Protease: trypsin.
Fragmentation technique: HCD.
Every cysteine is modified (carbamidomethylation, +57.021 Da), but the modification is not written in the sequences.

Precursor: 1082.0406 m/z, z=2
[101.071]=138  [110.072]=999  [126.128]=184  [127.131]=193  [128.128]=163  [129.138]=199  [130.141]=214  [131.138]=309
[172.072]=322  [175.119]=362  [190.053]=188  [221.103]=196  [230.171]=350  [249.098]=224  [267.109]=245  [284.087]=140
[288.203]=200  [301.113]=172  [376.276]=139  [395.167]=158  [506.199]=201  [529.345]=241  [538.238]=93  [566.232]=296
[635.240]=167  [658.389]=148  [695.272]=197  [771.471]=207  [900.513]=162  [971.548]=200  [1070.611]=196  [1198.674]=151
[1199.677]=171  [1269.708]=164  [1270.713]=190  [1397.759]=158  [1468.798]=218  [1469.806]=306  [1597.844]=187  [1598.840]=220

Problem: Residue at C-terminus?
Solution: R, arginine.

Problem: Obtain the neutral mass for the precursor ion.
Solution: That works out to 2162.067 Da: (m/z − 1.00728) × 2.

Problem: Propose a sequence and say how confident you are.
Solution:
- [Carbamyl]-QEQHEAQAQVAELELQLR, almost certain, 99%

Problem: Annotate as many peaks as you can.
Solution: 175.119 y1; 288.203 y2; 529.345 y4; 658.389 y5; 771.471 y6; 900.513 y7; 971.548 y8; 1070.611 y9; 1198.674 y10; 1269.708 y11; 1397.759 y12; 1468.798 y13; 1597.844 y14; 172.072 b1; 301.113 b2; 566.232 b4; 695.272 b5; 284.087 b2-NH3; 538.238 b9-H2O++; 249.098 internal HE-H2O; 267.109 internal HE; 395.167 internal EQH; 101.071 Q immonium; 110.072 H immonium; 1199.677 y10 isotope; 1270.713 y11 isotope; 1469.806 y13 isotope; 1598.840 y14 isotope

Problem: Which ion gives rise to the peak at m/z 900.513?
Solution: m/z 900.513, ion y7, the last 7 residues (ELELQLR), charge 1+.

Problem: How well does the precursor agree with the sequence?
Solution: From the calculated m/z, 1082.0431, an error of -2.3 ppm follows.

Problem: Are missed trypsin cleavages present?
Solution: Zero missed sites.